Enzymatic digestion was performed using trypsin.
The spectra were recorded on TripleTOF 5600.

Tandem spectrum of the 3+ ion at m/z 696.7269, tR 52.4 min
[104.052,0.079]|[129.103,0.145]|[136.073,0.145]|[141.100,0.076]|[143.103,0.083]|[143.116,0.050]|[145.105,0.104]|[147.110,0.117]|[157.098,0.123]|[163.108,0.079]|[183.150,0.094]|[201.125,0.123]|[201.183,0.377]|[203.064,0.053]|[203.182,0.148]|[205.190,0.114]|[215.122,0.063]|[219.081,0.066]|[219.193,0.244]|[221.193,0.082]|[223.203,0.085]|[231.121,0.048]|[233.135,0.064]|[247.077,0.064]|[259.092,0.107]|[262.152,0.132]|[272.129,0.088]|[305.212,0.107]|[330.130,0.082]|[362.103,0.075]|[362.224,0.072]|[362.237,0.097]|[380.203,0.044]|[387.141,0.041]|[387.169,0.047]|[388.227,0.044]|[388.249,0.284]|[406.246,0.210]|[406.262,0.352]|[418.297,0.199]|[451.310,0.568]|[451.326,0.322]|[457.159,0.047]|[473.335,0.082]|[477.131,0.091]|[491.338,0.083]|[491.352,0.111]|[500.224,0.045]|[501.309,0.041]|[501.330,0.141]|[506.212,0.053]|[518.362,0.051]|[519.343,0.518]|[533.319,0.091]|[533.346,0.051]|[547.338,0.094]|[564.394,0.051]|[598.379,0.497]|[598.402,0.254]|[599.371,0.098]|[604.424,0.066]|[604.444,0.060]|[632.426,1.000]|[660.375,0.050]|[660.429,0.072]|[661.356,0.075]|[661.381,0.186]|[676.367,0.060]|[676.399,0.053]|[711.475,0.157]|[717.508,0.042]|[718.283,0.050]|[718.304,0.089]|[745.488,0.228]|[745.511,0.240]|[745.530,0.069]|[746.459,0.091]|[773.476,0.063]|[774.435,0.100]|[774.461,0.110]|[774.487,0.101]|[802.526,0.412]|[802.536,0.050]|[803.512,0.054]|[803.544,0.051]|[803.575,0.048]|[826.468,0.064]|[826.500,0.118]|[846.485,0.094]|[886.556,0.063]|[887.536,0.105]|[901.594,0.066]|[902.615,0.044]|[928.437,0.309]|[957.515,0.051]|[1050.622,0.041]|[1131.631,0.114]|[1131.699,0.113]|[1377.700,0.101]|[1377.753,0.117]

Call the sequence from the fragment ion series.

For the precursor at m/z 696.7269 in charge state 3+, the neutral mass is 2087.159 Da.

Starting from water plus a proton (19.018), the y series reads from the C-terminus:
y1 451.326: +432.308 = K(+304.21)
y2 598.379: +147.053 = F
y3 711.475: +113.096 = L/I
y4 826.500: +115.025 = D
Last y ion to whole peptide (MH+): 1261.67 = residues not identified by this step

From a start of one proton (1.007), the b ions read from the N-terminal end:
b1 406.262: +405.255 = T with the terminal +304.21
b2 519.343: +113.081 = L/I
b3 632.426: +113.083 = L/I
b4 745.511: +113.085 = L/I
b5 802.536: +57.025 = G
b6 901.594: +99.058 = V
b? 1377.700: +476.106 = residues not identified by this step
End of the b ladder to MH+ - H2O: 692.46 = residues not identified by this step

Across the two ladders, b 901.594 to the complement of y 826.500: 361.08 = residues not identified by this step

Combined: (+304.21)-TLLLGV[361.08 Da]DLFK(+304.21). These steps give only the mass of each gap. L is written for L/I.

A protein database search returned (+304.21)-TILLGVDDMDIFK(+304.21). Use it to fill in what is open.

DDM accounts for the 361.08 gap (calc. 361.094).
Peptide mass: 2087.180 Da (calculated).

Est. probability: 99%
Fragment annotation: y1 at 451.326; y2 at 598.379; y3 at 711.475; y4 at 826.500; b1 at 406.262; b2 at 519.343; b3 at 632.426; b4 at 745.511; b5 at 802.536; b6 at 901.594; b10 at 1377.700; b2-H2O at 501.330; a2 at 491.352; a3 at 604.424; int(VDD) at 330.130; int(DDM) at 362.103; Imm-M at 104.052; intact tag at 305.212; b5 M+1 at 803.544